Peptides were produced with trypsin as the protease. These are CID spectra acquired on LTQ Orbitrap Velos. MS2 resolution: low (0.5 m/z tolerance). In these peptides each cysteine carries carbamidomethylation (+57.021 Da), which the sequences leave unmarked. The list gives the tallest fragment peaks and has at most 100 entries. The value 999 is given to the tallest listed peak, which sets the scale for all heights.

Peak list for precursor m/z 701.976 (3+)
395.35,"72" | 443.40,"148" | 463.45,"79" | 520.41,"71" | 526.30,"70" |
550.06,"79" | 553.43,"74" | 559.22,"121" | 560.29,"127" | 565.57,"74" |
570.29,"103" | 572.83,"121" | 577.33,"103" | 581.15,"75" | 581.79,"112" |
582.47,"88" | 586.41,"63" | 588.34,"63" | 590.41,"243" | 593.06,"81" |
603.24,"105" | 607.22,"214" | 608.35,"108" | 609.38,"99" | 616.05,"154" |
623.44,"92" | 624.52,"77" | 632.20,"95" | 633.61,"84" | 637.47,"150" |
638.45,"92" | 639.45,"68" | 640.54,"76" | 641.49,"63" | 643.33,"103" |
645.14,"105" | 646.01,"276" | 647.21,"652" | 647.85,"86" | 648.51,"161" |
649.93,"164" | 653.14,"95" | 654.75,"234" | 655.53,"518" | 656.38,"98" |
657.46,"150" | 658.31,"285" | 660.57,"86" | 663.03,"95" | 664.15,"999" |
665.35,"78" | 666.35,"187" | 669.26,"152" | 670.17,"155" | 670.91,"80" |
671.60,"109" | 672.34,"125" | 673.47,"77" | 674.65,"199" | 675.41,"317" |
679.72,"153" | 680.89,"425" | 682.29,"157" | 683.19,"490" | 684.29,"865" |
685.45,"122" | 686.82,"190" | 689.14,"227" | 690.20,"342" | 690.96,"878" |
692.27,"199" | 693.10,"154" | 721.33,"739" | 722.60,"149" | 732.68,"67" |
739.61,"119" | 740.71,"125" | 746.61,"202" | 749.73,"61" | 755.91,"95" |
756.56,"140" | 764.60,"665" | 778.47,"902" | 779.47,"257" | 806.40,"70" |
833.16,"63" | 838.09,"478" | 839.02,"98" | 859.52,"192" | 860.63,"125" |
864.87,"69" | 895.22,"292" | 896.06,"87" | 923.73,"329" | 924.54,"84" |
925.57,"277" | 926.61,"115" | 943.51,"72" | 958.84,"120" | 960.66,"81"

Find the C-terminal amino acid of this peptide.
Arginine, R.

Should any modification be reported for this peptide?
The answer is yes: oxidation on M8 and methylation on R10.

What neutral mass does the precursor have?
2102.906 Da; that is (m/z − 1.00728) times 3.

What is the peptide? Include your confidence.
1. GGGSGNFM(+15.99)GR(+14.02)GGNFGGGGGNFGR: 99%

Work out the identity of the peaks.
* 520.41 = y11++
* 559.22 = b7-H2O or y17+++
* 577.33 = y13++ or b7
* 590.41 = b13++
* 607.22 = y6
* 608.35 = y6 M+1
* 683.19 = y22+++ or b15-H2O++
* 690.96 = y15++
* 692.27 = b15++
* 721.33 = y8
* 764.60 = y16++
* 778.47 = y9
* 779.47 = y9 M+1
* 806.40 = b19++
* 838.09 = y17++
* 923.73 = y19++
* 925.57 = y10
* 926.61 = y10 M+1

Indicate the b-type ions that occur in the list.
b13, b15 and b19.